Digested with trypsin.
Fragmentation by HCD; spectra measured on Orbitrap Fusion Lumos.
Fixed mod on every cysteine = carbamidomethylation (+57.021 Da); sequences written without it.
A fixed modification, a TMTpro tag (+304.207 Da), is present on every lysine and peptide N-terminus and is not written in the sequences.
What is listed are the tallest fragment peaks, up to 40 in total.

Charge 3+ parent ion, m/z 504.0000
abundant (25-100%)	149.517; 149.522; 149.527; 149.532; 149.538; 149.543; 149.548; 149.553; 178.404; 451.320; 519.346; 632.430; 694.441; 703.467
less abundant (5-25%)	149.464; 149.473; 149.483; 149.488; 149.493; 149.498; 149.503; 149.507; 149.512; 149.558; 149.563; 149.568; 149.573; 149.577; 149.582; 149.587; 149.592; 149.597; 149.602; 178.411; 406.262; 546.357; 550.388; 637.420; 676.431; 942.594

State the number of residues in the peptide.
It contains 9 residues.

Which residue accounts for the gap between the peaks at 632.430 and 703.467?
Difference 71.037, in line with alanine (A) (residue mass 71.037).

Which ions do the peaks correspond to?
y1 +K (451.320), y2 +V (550.388), y3 +S (637.420), y4 +G (694.441), b1 +T (406.262), b2 +L (519.346), b3 +L (632.430), b4 +A (703.467), y4-H2O (676.431), b7-H2O (942.594)

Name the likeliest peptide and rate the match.
TLLALGSVK
Match confidence: 99%

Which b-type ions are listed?
b1, b2, b3 and b4.